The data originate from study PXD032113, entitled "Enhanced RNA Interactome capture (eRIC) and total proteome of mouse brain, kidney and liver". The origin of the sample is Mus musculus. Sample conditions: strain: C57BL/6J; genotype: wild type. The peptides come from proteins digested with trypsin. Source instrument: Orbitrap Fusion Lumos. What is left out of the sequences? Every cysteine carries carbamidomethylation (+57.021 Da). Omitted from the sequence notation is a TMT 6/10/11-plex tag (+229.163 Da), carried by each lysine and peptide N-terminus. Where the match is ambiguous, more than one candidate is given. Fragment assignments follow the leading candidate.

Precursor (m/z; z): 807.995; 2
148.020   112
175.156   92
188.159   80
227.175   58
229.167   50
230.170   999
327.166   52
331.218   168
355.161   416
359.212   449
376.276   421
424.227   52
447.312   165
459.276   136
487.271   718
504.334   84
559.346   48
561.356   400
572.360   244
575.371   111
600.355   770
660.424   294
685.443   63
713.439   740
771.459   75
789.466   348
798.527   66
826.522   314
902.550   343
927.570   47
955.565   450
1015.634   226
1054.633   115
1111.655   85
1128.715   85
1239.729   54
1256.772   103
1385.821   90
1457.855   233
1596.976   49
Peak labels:
m/z 376.276: y(1)
m/z 504.334: y(2)
m/z 561.356: y(3)
m/z 660.424: y(4)
m/z 789.466: y(5)
m/z 902.550: y(6)
m/z 1015.634: y(7)
m/z 1128.715: y(8)
m/z 1256.772: y(9)
m/z 359.212: b(1)
m/z 487.271: b(2)
m/z 600.355: b(3)
m/z 713.439: b(4)
m/z 826.522: b(5)
m/z 955.565: b(6)
m/z 1054.633: b(7)
m/z 1111.655: b(8)
m/z 771.459: y(5)-H2O
m/z 331.218: a(1)
m/z 459.276: a(2)
m/z 572.360: a(3)
m/z 685.443: a(4)
m/z 798.527: a(5)
m/z 927.570: a(6)
m/z 227.175: int(LL)
m/z 230.170: whole tag
Ranked matches: {"EQLLIEVGQK": "almost certain, 99%"}
Monoisotopic mass: 1613.9758 Da | Share of listed intensity explained: 83% | Bonds covered: 9 of 9 | Order not shown by the fragments: none